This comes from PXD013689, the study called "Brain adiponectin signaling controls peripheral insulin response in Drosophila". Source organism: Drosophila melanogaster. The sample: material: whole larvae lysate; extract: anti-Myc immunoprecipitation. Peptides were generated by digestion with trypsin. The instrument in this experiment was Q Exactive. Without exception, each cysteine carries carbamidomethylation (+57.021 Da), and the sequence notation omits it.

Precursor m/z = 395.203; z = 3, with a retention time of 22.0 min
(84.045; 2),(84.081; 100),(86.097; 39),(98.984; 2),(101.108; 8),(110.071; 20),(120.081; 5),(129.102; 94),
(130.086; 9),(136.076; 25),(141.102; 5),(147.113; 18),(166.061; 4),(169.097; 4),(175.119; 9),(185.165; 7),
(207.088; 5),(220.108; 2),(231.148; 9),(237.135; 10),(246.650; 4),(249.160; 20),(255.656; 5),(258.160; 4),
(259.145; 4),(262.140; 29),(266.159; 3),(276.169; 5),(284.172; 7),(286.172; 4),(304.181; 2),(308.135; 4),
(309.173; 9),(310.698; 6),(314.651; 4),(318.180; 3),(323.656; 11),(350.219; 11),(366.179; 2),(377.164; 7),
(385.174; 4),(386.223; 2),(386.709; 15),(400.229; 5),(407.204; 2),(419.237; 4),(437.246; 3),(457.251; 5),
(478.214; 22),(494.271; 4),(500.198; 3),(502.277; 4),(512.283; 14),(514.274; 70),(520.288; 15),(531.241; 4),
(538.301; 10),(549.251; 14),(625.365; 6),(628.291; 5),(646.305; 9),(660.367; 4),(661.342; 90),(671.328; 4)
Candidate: IVHSTPATDDK
Probability correct: 0.99
Modifications: none
Molecular formula: C50H82N14O19
Theoretical neutral mass: 1182.5881 Da
Explained intensity: 55%
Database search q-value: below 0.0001
Source protein: Transcription factor BTF3 (bic, Q9U9Q7)
Protein's organism: Drosophila melanogaster
Observed mass: 1182.587 Da
Ions assigned: {"84.08": "imm. K-NH3", "86.10": "imm. L/I", "101.11": "imm. K", "110.07": "imm. H", "129.10": "y1-H2O", "130.09": "y1-NH3", "147.11": "y1", "185.17": "a2", "262.14": "y2", "309.17": "b6-H2O^2+", "314.65": "y6-H2O^2+", "318.18": "b6^2+", "323.66": "y6^2+", "350.22": "b3", "377.16": "y3", "385.17": "internal-PATD", "419.24": "b4-H2O", "437.25": "b4", "478.21": "y4", "500.20": "internal-PATDD", "520.29": "b5-H2O", "531.24": "y5-H2O", "538.30": "b5", "549.25": "y5", "628.29": "y6-H2O", "646.31": "y6"}
Looks chimeric with: KFGGPGAR (2+), giving y1 175.12, b2 276.17, y4 400.23, y5 457.25, y6 514.27, y7 661.34